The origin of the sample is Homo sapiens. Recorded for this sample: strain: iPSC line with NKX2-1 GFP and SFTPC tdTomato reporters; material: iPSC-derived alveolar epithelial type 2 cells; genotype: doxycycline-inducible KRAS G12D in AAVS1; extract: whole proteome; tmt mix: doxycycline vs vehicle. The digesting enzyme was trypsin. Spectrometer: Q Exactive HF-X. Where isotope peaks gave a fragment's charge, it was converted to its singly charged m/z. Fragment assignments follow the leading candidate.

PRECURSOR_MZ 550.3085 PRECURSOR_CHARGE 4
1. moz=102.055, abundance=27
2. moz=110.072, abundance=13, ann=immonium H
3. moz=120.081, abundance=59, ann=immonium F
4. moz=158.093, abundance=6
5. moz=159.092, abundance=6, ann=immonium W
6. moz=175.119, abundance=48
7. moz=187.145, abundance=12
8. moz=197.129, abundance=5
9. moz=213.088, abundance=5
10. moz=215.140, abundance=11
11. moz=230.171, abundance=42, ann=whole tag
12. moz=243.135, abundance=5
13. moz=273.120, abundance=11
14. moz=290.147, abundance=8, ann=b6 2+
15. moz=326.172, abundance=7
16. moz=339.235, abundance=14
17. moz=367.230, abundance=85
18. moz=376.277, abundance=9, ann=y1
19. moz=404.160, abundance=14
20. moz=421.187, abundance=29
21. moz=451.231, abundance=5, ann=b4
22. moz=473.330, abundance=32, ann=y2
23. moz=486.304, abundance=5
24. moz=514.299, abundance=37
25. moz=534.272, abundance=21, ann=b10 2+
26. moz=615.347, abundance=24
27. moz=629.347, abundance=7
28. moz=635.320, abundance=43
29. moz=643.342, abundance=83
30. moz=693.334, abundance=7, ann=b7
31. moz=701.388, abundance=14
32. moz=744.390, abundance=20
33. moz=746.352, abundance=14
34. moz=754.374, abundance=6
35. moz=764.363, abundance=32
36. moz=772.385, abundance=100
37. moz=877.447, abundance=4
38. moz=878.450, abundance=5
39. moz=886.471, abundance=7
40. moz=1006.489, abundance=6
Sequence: [+42.0106]-TAVHAGNINFK[+229.1629]WDPK[+229.1629] 0.90
Modified residues: acetylation on the N-terminus, a TMT 6/10/11-plex tag on K11 and a TMT 6/10/11-plex tag on K15; Elemental formula: C96[13C]8H158N24[15N]2O26; Calculated monoisotopic mass: 2197.2050 Da; Share of listed intensity explained: 23%; Cleavages seen: 6 of 14; Protein: Catenin alpha-1 (CTNNA1, P35221); Residues: 2-16; Organism: Homo sapiens; Precursor neutral mass: 2197.205 Da; Residues the ladder does not order: T1-H4, A5-G6, I8-F10, K11-D13